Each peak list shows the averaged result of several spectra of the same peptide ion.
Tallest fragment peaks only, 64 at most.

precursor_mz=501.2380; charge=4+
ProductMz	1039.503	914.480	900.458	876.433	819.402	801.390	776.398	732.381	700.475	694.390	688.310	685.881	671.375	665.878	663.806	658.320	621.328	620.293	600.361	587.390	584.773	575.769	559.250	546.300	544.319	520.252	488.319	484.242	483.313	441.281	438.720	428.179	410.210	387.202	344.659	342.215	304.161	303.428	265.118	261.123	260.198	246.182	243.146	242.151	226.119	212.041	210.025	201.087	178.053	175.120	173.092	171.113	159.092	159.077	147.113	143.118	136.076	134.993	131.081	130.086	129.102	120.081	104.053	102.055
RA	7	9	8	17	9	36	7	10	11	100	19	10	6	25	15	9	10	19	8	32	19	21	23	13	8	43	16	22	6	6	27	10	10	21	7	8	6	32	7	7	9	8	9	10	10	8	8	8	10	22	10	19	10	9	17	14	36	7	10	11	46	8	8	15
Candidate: EFKGDVSAEYGSWNKER
Certainty: 0.99
Other possibilities: none
Chemical formula: C88H128N24O30; Monoisotopic mass: 2000.9228 Da; Matched intensity: 36%; Backbone bonds with an ion: 10 of 16; Source protein: Hydroxamate siderophore receptor FhuE (fhuE, P16869); Residues: 189-205
Fragment ions: 102.055 [a1]; 120.081 [immonium F]; 136.076 [immonium Y]; 159.092 [immonium W]; 175.120 [y1]; 304.161 [y2]; 387.202 [b3-18]; 410.210 [y6(2+)]; 438.720 [y7(2+)]; 520.252 [y8(2+)]; 546.300 [y4]; 559.250 [b5-18]; 575.769 [y9-18(2+)]; 584.773 [y9(2+)]; 620.293 [y10(2+)]; 658.320 [b6-18]; 663.806 [y11(2+)]; 732.381 [y5]; 819.402 [y6]; 876.433 [y7]; 1039.503 [y8]

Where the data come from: The origin of the sample is Escherichia coli. Spectra were acquired by HCD fragmentation.